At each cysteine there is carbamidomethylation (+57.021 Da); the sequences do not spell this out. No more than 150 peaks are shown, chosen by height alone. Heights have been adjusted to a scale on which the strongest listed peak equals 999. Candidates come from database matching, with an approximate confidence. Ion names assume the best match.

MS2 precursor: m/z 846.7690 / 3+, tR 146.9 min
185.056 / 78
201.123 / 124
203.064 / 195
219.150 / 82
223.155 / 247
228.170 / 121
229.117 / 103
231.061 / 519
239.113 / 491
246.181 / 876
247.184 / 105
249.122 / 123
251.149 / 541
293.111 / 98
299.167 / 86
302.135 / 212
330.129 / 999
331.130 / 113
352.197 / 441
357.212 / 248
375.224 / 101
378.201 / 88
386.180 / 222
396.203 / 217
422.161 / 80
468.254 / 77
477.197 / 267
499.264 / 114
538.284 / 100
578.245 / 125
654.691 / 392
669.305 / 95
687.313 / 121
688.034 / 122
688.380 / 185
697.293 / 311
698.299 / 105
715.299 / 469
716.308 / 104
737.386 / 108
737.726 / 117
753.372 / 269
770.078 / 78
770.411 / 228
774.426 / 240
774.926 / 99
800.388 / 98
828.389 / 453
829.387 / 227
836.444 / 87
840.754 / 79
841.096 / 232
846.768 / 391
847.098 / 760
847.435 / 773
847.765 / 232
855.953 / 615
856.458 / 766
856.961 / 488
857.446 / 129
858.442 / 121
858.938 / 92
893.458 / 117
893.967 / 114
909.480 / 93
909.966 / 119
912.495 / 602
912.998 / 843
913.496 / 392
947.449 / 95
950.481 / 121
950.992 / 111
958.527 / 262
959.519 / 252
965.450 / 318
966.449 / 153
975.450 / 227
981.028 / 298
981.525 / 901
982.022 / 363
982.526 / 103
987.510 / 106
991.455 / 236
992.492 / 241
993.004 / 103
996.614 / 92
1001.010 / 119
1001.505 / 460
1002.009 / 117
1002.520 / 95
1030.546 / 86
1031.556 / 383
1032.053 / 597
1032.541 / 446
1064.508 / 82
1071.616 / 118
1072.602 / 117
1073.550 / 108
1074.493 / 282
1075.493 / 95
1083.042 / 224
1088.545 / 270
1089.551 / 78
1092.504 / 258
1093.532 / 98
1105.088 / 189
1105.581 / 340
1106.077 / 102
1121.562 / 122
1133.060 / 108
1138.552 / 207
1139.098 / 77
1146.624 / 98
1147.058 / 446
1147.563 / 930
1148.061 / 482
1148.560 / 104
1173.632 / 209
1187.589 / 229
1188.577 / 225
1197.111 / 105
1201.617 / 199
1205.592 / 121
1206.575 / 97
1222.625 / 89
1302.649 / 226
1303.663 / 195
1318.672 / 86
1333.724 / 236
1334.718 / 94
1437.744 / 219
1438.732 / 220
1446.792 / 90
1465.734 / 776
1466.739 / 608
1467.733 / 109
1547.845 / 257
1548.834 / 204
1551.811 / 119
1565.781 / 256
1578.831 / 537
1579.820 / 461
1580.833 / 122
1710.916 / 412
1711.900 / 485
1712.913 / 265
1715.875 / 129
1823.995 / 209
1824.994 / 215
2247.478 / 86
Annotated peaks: 246.181: y2; 375.224: y3; 538.284: y4; 753.372: y6; 965.450: y8; 1121.562: y9; 1333.724: y11; 1446.792: y12; 1547.845: y13; 774.426: y13++; 1710.916: y14; 855.953: y14++; 1823.995: y15; 912.495: y15++; 981.028: y16++; 1031.556: y17++; 1105.088: y18++; 770.078: y19+++; 231.061: b2; 330.129: b3; 477.197: b4; 578.245: b5; 715.299: b6; 828.389: b7; 991.455: b8; 1092.504: b9; 1205.592: b10; 1318.672: b11; 893.458: b15++; 950.481: b16++; 1001.010: b17++; 1147.058: b19++; 228.170: y2-H2O; 357.212: y3-H2O; 947.449: y8-H2O; 697.293: b6-H2O; 1074.493: b9-H2O; 1187.589: b10-H2O; 992.492: b17-NH3++; 1073.550: b18-H2O++; 1138.552: b19-NH3++; 203.064: a2; 302.135: a3; 687.313: a6; 800.388: a7; 1064.508: a9; 840.754: prec-H2O+++; 841.096: prec-NH3+++; 846.768: prec+++; 201.123: internal-EV-CO; 223.155: internal-HL-CO; 229.117: internal-EV; 239.113: internal-TH; 249.122: internal-FT; 251.149: internal-HL; 293.111: internal-YE; 352.197: internal-THL; 378.201: internal-LYT; 386.180: internal-FTH; 468.254: internal-VRPD; 499.264: internal-FTHL; 247.184: y2 M+1; 331.130: b3 M+1; 698.299: b6-H2O M+1; 716.308: b6 M+1; 774.926: y13++ M+1; 829.387: b7 M+1; 847.098: prec+++ M+1; 847.435: prec+++ M+2; 847.765: prec+++ M+3; 856.458: y14++ M+1; 856.961: y14++ M+2; 893.967: b15++ M+1; 912.998: y15++ M+1; 913.496: y15++ M+2; 966.449: y8 M+1; 1032.053: y17++ M+1; 1075.493: b9-H2O M+1; 1105.581: y18++ M+1; 1106.077: y18++ M+2; 1147.563: b19++ M+1; 1148.061: b19++ M+2; 1148.560: b19++ M+3; 1334.718: y11 M+1; 1824.994: y15 M+1
Candidates:
1. DDVFTHLYTLIVRPDNTYEVK, 99%
Mods: none
Formula: C116H176N28O36
Calculated monoisotopic mass: 2537.2802 Da
Backbone bonds with an ion: 17 of 20
Precursor neutral mass: 2537.285 Da
Residues the ladder does not order: P14-D15, V20-K21

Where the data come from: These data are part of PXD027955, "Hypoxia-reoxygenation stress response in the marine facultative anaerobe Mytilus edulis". The sample was obtained from Mytilus edulis. Sample details: material: digestive gland mitochondria; extract: phosphoprotein enrichment; treatment: normoxic control. The protease used was trypsin. The instrument in this experiment was Q Exactive.